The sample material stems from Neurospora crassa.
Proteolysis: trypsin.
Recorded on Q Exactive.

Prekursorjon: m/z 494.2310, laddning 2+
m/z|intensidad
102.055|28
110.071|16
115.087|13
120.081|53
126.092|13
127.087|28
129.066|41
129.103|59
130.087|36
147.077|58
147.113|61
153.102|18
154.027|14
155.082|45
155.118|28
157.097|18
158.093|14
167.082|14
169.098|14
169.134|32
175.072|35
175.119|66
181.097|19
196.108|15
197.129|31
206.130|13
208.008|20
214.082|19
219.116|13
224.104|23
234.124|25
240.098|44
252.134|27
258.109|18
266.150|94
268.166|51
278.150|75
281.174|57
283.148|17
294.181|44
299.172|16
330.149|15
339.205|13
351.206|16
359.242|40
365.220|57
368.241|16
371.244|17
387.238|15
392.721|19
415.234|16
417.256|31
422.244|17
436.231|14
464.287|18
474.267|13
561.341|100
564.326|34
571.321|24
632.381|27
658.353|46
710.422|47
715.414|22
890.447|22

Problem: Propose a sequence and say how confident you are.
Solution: SST(+79.97)APVAFK [very likely, 90%]; alternatively SS(+79.97)TAPVAFK [long shot, 5%]
Too few site-determining ions to place the modification firmly.

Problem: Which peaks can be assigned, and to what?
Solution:
147.113 → y1
294.181 → y2
365.220 → y3
464.287 → y4
561.341 → y5
281.174 → y5^2
632.381 → y6
175.072 → b2
129.103 → y1-H2O
130.087 → y1-NH3
715.414 → y7-H3PO4
258.109 → b3-H3PO4
147.077 → a2
268.166 → int(APV)
339.205 → int(APVA)
415.234 → int(PVAF)
120.081 → Imm-F

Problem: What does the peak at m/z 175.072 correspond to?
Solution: m/z 175.072: b2, the first 2 residues (SS), charge 1+.

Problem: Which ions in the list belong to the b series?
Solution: b2.